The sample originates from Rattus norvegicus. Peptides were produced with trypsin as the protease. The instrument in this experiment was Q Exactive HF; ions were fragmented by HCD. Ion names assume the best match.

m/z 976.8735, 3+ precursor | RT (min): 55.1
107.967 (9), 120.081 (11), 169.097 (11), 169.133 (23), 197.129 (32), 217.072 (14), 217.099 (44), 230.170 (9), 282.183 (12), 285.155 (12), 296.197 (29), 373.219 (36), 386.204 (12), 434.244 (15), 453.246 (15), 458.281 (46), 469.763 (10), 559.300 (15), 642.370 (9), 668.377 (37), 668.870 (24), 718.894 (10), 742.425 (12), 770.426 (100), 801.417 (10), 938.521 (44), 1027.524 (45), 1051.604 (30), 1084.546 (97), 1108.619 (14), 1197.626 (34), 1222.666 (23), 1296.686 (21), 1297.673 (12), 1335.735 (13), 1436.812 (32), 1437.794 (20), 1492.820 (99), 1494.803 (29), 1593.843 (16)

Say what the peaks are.
y3 = 373.219, y4 = 559.300, y6 = 801.417, y8 = 1027.524, y9 = 1084.546, y10 = 1197.626, y11 = 1296.686, y13 = 1492.820, y14 = 1593.843, b2 = 458.281, b4 = 642.370, b5 = 770.426, b7 = 938.521, b8 = 1051.604, b9 = 1108.619, b10 = 1222.666, b11 = 1335.735, b12 = 1436.812, PA internal = 169.097, PV-CO internal = 169.133, PV internal = 197.129, PAL internal = 282.183, LGN internal = 285.155, PVV internal = 296.197, GNLT internal = 386.204, PALGN internal = 453.246, tag ion = 230.170

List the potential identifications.
(+229.16)-LDPSQPALGNLTPVVLGPEELWPTR (secure)

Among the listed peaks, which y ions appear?
y3, y4, y6, y8, y9, y10, y11, y13 and y14.

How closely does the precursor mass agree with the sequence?
m/z (calc) = 976.8726; error = +0.9 ppm.

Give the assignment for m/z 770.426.
The peak at m/z 770.426 belongs to b5, i.e. the first 5 residues (LDPSQ), charge 1+.